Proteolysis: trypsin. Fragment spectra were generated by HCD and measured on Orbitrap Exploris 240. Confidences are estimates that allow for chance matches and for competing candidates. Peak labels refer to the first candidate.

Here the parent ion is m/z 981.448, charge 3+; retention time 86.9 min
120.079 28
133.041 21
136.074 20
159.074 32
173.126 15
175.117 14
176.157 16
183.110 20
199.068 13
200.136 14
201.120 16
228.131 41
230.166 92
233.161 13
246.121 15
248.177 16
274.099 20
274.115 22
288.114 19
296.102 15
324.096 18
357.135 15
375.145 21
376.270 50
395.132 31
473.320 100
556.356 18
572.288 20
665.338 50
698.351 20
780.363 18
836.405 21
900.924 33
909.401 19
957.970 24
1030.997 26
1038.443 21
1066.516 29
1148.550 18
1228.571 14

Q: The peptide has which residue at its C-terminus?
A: K, that is, lysine.

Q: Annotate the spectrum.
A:
376.270	y1 +K(+229.16)
665.338	y3 +C(+57.02)E
780.363	y4 +D
909.401	y5 +E
1038.443	y6 +E
698.351	y7 2+ +K(+229.16)
836.405	y9 2+ +FE
900.924	y10 2+ +E
1030.997	y12 2+ +FI
1066.516	y13 2+ +A
159.074	b2 +TG
288.114	b3 +E
375.145	b4 +S
357.135	b4-H2O
173.126	int. SL-CO
183.110	int. SL-H2O
201.120	int. SL
274.099	int. GES
296.102	int. C(+57.02)Y-CO
324.096	int. C(+57.02)Y
395.132	int. C(+57.02)YA
120.079	immonium F
133.041	immonium C(cam)
136.074	immonium Y
230.166	whole tag

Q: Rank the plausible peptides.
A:
1. TGESLC(+57.02)YAFIEFEK(+229.16)EEDC(+57.02)EK(+229.16) (0.99)

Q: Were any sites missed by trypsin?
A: 1 found, after K14.

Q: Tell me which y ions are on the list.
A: y1, y3, y4, y5, y6, y7, y9, y10, y12 and y13.

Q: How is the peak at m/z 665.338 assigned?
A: m/z 665.338, ion y3, the last 3 residues (CEK), charge 1+.